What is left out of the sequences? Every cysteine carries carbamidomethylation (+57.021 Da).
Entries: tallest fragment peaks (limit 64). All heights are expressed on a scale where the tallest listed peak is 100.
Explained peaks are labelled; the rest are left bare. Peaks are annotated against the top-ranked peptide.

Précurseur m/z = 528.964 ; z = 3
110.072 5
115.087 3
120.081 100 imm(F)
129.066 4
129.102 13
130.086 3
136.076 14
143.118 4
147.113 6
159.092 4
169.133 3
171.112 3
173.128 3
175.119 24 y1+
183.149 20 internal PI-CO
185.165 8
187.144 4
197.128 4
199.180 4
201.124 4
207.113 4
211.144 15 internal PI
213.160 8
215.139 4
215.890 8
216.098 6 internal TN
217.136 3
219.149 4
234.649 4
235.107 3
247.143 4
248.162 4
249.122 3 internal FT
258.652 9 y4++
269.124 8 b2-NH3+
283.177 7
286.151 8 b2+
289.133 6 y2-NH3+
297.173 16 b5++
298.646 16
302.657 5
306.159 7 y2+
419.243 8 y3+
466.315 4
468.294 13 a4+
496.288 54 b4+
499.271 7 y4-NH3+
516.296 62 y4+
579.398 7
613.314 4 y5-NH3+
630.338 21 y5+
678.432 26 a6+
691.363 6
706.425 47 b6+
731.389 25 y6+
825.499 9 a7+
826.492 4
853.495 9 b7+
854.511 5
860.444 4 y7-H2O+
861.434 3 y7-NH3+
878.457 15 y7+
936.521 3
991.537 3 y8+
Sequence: ERPIPLFTNPLMR at M+1 0.90
Modified residues: none; Chemical formula: C72H118N20O18S; Matched intensity: 74%; Neutral mass: 1583.870 Da (M+1 peak); Order taken from the database: E1-R2, P3-I4

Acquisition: Species of origin: Echinococcus multilocularis. Sample conditions: material: metacestode vesicle tissue; method: nanoLC C18, Q Exactive, data-dependent label-free. For digestion, trypsin was used. The spectra were recorded with HCD fragmentation.